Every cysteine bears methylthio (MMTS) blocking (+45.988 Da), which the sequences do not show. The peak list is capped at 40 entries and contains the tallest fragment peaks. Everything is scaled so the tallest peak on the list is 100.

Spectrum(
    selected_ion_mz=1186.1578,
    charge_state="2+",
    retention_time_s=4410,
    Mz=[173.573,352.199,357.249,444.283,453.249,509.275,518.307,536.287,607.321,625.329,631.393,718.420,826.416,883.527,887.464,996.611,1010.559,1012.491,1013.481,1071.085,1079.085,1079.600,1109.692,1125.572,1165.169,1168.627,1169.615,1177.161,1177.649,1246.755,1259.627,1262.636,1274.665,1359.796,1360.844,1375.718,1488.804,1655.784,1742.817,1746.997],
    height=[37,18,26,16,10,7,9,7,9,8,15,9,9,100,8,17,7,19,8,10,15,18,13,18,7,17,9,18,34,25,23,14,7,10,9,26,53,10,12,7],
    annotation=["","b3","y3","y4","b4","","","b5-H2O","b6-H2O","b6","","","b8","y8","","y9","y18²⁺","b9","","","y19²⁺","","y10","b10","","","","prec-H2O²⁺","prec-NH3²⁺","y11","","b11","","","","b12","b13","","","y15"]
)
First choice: TLHTTASNWLHLIPQTLSPLK - confident, 99%
Chemical formula: C109H175N29O30
Monoisotopic mass: 2370.3060 Da
Precursor mass error: -2.1 ppm
Bonds covered: 12 of 20
Protein match: Cytoplasmic dynein 1 heavy chain 1 (Dync1h1, Q9JHU4)
Protein positions: 4377-4397
Taxon: Mus musculus
Neutral mass: 2370.301 Da
Stretches of unproven order: T1-L2, T5-A6, S7-N8, P14-L17, P19-K21

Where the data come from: Species sampled: Mus musculus. The study compares the lacrimal gland proteome of a mouse model of Sjögren's disease and aqueous-deficient dry eye with wild-type control mice. Lacrimal glands from 38-week-old male NOD-derived NOR/LtJ mice and age- and sex-matched BALB/c controls were analysed by label-free quantitative proteomics. Sample conditions: material: lacrimal gland; strain: BALB/c; health: healthy control; time: 38 weeks of age; extract: urea lysate, S-Trap tryptic digest. The enzyme used for digestion was trypsin. The measurements used Orbitrap Fusion ETD as the mass spectrometer and HCD for fragmentation.